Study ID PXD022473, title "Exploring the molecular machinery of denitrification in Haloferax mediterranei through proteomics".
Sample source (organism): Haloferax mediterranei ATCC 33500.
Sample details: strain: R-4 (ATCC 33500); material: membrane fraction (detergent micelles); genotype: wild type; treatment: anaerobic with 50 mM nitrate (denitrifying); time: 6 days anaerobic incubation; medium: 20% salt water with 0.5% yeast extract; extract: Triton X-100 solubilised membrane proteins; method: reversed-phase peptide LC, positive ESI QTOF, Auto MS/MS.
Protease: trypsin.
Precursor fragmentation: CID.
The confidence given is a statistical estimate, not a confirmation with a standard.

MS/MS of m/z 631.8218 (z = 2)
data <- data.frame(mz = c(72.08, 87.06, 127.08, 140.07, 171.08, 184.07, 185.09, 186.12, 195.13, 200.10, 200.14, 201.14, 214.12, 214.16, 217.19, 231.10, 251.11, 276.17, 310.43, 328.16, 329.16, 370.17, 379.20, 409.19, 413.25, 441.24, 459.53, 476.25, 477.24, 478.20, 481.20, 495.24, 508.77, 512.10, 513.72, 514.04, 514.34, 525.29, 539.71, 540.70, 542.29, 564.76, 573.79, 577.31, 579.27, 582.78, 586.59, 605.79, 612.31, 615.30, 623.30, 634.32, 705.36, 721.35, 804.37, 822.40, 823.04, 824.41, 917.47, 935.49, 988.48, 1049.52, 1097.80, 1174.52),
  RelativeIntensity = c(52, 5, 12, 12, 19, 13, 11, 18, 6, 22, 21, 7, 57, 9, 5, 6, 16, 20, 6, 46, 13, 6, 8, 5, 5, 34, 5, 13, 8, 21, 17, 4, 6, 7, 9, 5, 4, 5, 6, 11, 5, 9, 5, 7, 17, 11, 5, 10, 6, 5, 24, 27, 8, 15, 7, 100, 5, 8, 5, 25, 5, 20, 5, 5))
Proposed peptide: VNNITSGTAETR [99%]
Modifications: none; Molecular formula: C50H87N17O21; Monoisotopic mass: 1261.6262 Da; Error: +2.2 ppm; Explained intensity: 53%; Residues whose order the peaks leave open: V1-N2, A9-E10, T11-R12
Peak labels:
72.08  imm. V
87.06  imm. N
214.12  b2
276.17  y2
328.16  b3
413.25  a4
441.24  b4
476.25  y4
542.29  b5
577.31  y5
612.31  b6-NH3
623.30  prec-NH3++
634.32  y6
721.35  y7
804.37  y8-H2O
822.40  y8
917.47  y9-H2O
935.49  y9
1049.52  y10